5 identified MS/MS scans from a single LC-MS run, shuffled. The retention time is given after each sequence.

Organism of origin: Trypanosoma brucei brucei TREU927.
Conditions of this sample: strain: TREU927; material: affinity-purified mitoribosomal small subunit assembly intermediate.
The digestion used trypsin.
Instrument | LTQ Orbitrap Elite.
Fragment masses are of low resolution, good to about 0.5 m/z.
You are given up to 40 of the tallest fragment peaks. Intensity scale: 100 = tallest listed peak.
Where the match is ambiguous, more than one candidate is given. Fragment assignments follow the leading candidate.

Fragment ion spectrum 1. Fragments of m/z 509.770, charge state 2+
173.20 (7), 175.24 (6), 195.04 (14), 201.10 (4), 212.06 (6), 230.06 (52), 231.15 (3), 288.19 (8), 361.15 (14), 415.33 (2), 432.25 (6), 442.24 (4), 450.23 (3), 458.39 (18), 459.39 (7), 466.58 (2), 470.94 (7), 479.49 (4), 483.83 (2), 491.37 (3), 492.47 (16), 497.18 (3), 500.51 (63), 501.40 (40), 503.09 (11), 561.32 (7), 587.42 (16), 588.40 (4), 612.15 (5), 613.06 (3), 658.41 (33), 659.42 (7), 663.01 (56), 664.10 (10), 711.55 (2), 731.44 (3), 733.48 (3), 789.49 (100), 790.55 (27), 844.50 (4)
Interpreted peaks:
y1 +R	175.24
y2 +L	288.19
y4 +GI	458.39
y5 +E	587.42
y6 +A	658.41
y7 +M	789.49
b3 +TQM	361.15
b4 +A	432.25
b5 +E	561.32
b7 +GI	731.44
b8 +L	844.50
b2-H2O	212.06
b4-NH3	415.33
b2 or y4++	230.06
p-H2O++	500.51
y5 M+1	588.40
y6 M+1	659.42
y7 M+1	790.55
Candidates:
  TQMAEGILR (very strong, 99%)
RT: 20.4 min

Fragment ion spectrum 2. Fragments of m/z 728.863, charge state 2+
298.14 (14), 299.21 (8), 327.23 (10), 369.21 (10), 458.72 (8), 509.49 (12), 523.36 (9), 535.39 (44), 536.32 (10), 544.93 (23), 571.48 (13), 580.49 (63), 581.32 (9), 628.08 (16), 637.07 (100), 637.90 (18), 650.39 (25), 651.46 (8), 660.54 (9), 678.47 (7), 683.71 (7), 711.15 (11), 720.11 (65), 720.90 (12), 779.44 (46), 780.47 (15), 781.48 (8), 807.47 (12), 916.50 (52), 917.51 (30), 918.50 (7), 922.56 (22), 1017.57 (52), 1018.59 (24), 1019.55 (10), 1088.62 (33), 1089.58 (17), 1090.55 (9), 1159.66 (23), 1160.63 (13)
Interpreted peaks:
y4	535.39
y5 +D	650.39
y6 +E	779.44
y7 +H	916.50
y7++	458.72
y8 +T	1017.57
y8++	509.49
y9 +A	1088.62
y9++	544.93
y10 +A	1159.66
y10++	580.49
y11++ +I	637.07
b4	369.21
b7 +ATH	678.47
b8 +E	807.47
b9 +D	922.56
y10-H2O++	571.48
y11-H2O++	628.08
b6-H2O	523.36
b7-H2O	660.54
p-H2O++	720.11
y4 M+1	536.32
y5 M+1	651.46
y6 M+1	780.47
y7 M+1	917.51
y8 M+1	1018.59
y9 M+1	1089.58
y10 M+1	1160.63
Candidates:
  AIIAATHEDC[+57.0215]SLR (very strong, 99%)
RT: 14.2 min

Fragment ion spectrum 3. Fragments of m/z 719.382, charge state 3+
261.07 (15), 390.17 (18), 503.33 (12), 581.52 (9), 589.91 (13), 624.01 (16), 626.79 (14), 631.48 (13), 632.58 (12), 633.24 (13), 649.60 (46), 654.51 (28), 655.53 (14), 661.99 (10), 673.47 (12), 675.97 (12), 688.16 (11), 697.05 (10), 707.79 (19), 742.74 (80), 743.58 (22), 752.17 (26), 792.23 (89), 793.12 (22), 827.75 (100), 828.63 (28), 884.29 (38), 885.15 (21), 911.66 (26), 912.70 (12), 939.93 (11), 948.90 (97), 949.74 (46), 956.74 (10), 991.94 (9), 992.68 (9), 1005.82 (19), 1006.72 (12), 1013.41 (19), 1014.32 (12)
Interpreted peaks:
y6	654.51
y12++	649.60
y13++ +W	742.74
y14++ +V	792.23
y15++ +A	827.75
y16++ +L	884.29
y18++ +EE	1013.41
y18+++	675.97
b2 +ME	261.07
b3 +E	390.17
b4 +L	503.33
b6 +AV	673.47
b11++	631.48
b12++ +L	688.16
b13++ +Q	752.17
b18++	1005.82
y17++ or b17++	948.90
y6 M+1	655.53
Candidates:
  MEELAVWHGAHLQPSPLLK (very strong, 99%)
RT: 43.9 min

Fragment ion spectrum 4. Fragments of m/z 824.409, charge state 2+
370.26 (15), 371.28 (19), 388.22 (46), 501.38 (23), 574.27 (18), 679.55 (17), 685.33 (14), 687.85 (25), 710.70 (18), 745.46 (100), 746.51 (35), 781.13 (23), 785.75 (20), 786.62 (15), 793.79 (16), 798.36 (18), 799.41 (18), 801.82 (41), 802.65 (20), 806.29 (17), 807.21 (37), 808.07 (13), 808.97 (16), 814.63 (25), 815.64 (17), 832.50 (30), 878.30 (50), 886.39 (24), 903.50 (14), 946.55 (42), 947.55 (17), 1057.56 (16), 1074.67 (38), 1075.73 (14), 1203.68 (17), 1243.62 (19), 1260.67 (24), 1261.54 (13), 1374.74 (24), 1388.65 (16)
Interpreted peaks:
y3 +QIK	388.22
y4 +I	501.38
y6 +PF	745.46
y7 +S	832.50
y8 +N	946.55
y9 +Q	1074.67
y10 +E	1203.68
y12 +GN	1374.74
y12++	687.85
y13++ +W	781.13
b5	574.27
b8 +QNS	903.50
b11 +PFI	1260.67
b12 +Q	1388.65
y3-H2O	370.26
y3-NH3	371.28
y9-NH3	1057.56
b6-NH3	685.33
b7-H2O	798.36
b7-NH3	799.41
b8-NH3	886.39
b11-NH3	1243.62
y6 M+1	746.51
y8 M+1	947.55
y9 M+1	1075.73
b11 M+1	1261.54
Candidates:
  SWGNEQNSPFIQIK (very strong, 99%)
RT: 43.9 min

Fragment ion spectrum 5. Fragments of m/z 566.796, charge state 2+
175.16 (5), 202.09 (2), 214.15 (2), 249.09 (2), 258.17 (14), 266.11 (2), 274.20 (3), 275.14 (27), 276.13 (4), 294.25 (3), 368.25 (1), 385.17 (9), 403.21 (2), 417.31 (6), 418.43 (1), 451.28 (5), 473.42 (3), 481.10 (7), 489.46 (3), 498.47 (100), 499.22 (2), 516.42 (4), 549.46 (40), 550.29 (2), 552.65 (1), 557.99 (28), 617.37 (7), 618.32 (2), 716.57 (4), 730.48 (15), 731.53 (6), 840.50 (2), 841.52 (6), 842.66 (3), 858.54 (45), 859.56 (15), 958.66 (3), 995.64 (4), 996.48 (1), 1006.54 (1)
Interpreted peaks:
y1 +R	175.16
y3 +IE	417.31
y5 +AE	617.37
y6 +L	730.48
y7 +Q	858.54
y8 +H	995.64
y8++	498.47
b2 +HH	275.14
b3 +Q	403.21
b4 +L	516.42
b5++ +A	294.25
b6 +E	716.57
b8 +IE	958.66
y7-H2O	840.50
y7-NH3	841.52
y8-H2O++	489.46
b2-NH3	258.17
b3-H2O	385.17
p-H2O++	557.99
y3 M+1	418.43
y5 M+1	618.32
y6 M+1	731.53
y7-NH3 M+1	842.66
y7 M+1	859.56
y8 M+1	996.48
Candidates:
  HHQLAEIER (very strong, 99%)
RT: 4.3 min